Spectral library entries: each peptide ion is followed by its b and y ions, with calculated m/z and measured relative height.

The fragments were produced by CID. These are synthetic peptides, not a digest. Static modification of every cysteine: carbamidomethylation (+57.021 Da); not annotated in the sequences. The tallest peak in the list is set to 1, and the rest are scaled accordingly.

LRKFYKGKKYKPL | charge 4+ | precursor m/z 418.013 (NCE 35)
```
[132.102,0.020] = y1
[199.647,0.020] = b3(2+)
[229.155,0.150] = y2
[259.506,0.070] = y6(3+)
[260.660,0.020] = y4(2+)
[270.192,0.030] = b2
[273.182,0.060] = b4(2+)
[324.708,0.120] = y5(2+)
[341.215,0.340] = b8(3+)
[354.713,0.050] = b5(2+)
[357.250,0.060] = y3
[375.566,0.090] = y9(3+)
[383.913,0.670] = b9(3+)
[388.755,0.140] = y6(2+)
[398.287,0.280] = b3
[424.589,0.030] = y10(3+)
[438.268,0.050] = b10(3+)
[447.271,0.050] = b7(2+)
[467.287,0.030] = y11(3+)
[481.313,0.600] = y8(2+)
[511.319,0.220] = b8(2+)
[513.317,0.420] = b12(3+)
[519.321,0.360] = y12(3+)
[520.313,1.000] = y4
[545.356,0.040] = b4
[562.845,0.120] = y9(2+)
[575.366,0.030] = b9(2+)
[636.379,0.030] = y10(2+)
[648.408,0.070] = y5
[656.898,0.030] = b10(2+)
[708.419,0.080] = b5
[720.946,0.190] = b11(2+)
[836.514,0.030] = b6
```

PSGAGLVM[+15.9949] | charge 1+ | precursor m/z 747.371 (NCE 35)
```
[242.114,0.020] = b3
[265.122,0.050] = y2
[313.151,0.060] = b4
[370.172,0.090] = b5
[378.206,0.020] = y3
[435.227,0.050] = y4
[483.256,0.420] = b6
[506.264,0.020] = y5
[563.286,0.140] = y6
[582.325,1.000] = b7
[650.318,0.030] = y7
```

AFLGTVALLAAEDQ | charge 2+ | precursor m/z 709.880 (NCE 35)
```
[262.103,0.150] = y2
[332.197,0.050] = b3
[391.146,0.100] = y3
[462.183,0.475] = y4
[490.266,0.050] = b5
[533.220,0.950] = y5
[589.334,0.225] = b6
[646.304,1.000] = y6
[660.372,0.450] = b7
[759.388,0.325] = y7
[773.456,0.575] = b8
[830.425,0.400] = y8
[886.540,1.000] = b9
[929.494,0.100] = y9
[957.577,0.650] = b10
[1028.614,0.200] = b11
[1030.542,0.050] = y10
[1087.563,0.150] = y11
[1157.656,0.200] = b12
[1272.683,0.200] = b13
```

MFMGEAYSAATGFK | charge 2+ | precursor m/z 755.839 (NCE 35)
```
[279.116,0.260] = b2
[294.181,0.030] = y2
[341.182,0.020] = y7(2+)
[351.203,0.130] = y3
[410.157,0.170] = b3
[422.714,0.080] = y8(2+)
[452.250,0.210] = y4
[458.232,0.070] = y9(2+)
[467.178,0.060] = b4
[523.287,0.230] = y5
[551.264,0.080] = y11(2+)
[594.325,0.340] = y6
[596.221,0.260] = b5
[616.784,0.390] = y12(2+)
[667.258,0.400] = b6
[681.357,0.830] = y7
[690.319,0.210] = y13(2+)
[830.321,0.350] = b7
[844.420,0.960] = y8
[915.457,1.000] = y9
[917.353,0.200] = b8
[988.390,0.120] = b9
[1044.500,0.250] = y10
[1059.427,0.130] = b10
[1101.521,0.940] = y11
[1160.475,0.140] = b11
[1217.497,0.090] = b12
[1232.562,0.680] = y12
[1364.565,0.180] = b13
[1379.630,0.020] = y13
```

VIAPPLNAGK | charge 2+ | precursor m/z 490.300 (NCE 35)
```
[213.160,0.390] = b2
[284.197,0.260] = b3
[348.706,0.130] = y7(2+)
[384.224,0.360] = y8(2+)
[440.766,0.020] = y9(2+)
[599.351,0.040] = y6
[696.404,0.590] = y7
[767.441,1.000] = y8
```

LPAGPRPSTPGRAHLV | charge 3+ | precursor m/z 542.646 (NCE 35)
```
[211.144,0.067] = b2
[231.170,0.033] = y2
[375.224,0.167] = y7(2+)
[439.266,0.067] = y4
[644.368,0.233] = y12(2+)
[672.878,0.267] = y13(2+)
[698.384,0.367] = b14(2+)
[708.397,1.000] = y14(2+)
[749.442,0.133] = y7
[754.926,0.133] = b15(2+)
[756.923,0.666] = y15(2+)
[877.489,0.067] = b9
```

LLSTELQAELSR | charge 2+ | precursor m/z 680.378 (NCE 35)
```
[227.175,0.173] = b2
[262.151,0.214] = y2
[314.207,0.082] = b3
[375.235,0.357] = y3
[415.255,0.020] = b4
[473.254,0.020] = y8(2+)
[504.278,0.428] = y4
[523.777,0.031] = y9(2+)
[544.298,0.245] = b5
[567.293,0.337] = y10(2+)
[575.315,0.745] = y5
[623.836,0.102] = y11(2+)
[657.382,0.204] = b6
[703.373,0.704] = y6
[785.440,0.204] = b7
[816.457,0.929] = y7
[856.477,0.163] = b8
[945.500,0.316] = y8
[985.520,0.173] = b9
[1046.548,0.265] = y9
[1098.604,0.224] = b10
[1133.580,1.000] = y10
[1185.636,0.061] = b11
[1246.664,0.020] = y11
```

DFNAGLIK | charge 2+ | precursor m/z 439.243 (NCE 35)
```
[147.113,0.070] = y1
[260.197,0.090] = y2
[263.103,0.340] = b2
[373.281,0.020] = y3
[377.146,0.070] = b3
[381.729,0.060] = y7(2+)
[430.302,0.530] = y4
[448.183,0.050] = b4
[501.340,0.210] = y5
[615.382,1.000] = y6
[618.288,0.050] = b6
[731.372,0.070] = b7
```

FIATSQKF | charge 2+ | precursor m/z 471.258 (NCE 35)
```
[166.086,0.210] = y1
[255.140,0.050] = y4(2+)
[261.160,0.330] = b2
[294.181,0.060] = y2
[305.663,0.070] = y5(2+)
[332.197,0.100] = b3
[341.182,0.020] = y6(2+)
[388.719,0.280] = b7(2+)
[397.724,0.180] = y7(2+)
[422.240,0.160] = y3
[433.245,0.080] = b4
[509.272,0.080] = y4
[520.277,0.020] = b5
[610.320,0.150] = y5
[648.335,0.050] = b6
[681.357,1.000] = y6
[776.430,0.180] = b7
[794.441,0.040] = y7
```

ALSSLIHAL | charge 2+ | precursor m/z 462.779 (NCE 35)
```
[185.128,0.140] = b2
[203.139,0.010] = y2
[272.160,0.030] = b3
[340.198,0.080] = y3
[359.193,0.020] = b4
[361.713,0.070] = b7(2+)
[370.719,0.040] = y7(2+)
[397.232,0.030] = b8(2+)
[427.261,0.020] = y8(2+)
[453.282,1.000] = y4
[472.277,0.080] = b5
[566.366,0.040] = y5
[585.361,0.050] = b6
[653.398,0.070] = y6
[722.420,0.040] = b7
[740.430,0.540] = y7
[793.457,0.020] = b8
```

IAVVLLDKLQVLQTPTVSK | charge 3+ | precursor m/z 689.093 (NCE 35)
```
[234.145,0.056] = y2
[284.197,0.069] = b3
[316.684,0.028] = y6(2+)
[333.213,0.014] = y3
[380.714,0.056] = y7(2+)
[383.265,0.111] = b4
[426.781,0.028] = b8(2+)
[434.261,0.069] = y4
[437.256,0.069] = y8(2+)
[483.323,0.056] = b9(2+)
[486.790,0.083] = y9(2+)
[496.349,0.167] = b5
[531.314,0.306] = y5
[547.353,0.333] = b10(2+)
[550.819,0.111] = y10(2+)
[596.887,1.000] = b11(2+)
[607.361,0.153] = y11(2+)
[609.433,0.250] = b6
[632.361,0.847] = y6
[653.429,0.639] = b12(2+)
[671.409,0.667] = y12(2+)
[717.458,0.333] = b13(2+)
[724.460,0.125] = b7
[728.922,0.306] = y13(2+)
[760.420,0.611] = y7
[767.982,0.611] = b14(2+)
[785.464,0.431] = y14(2+)
[816.508,0.125] = b15(2+)
[842.006,0.528] = y15(2+)
[852.555,0.111] = b8
[867.032,0.125] = b16(2+)
[873.504,0.264] = y8
[891.540,0.319] = y16(2+)
[916.566,0.167] = b17(2+)
[941.075,0.278] = y17(2+)
[960.082,0.125] = b18(2+)
[965.639,0.125] = b9
[972.572,0.764] = y9
[976.593,0.125] = y18(2+)
[1093.698,0.167] = b10
[1100.631,0.028] = y10
[1192.766,0.208] = b11
[1305.850,0.042] = b12
```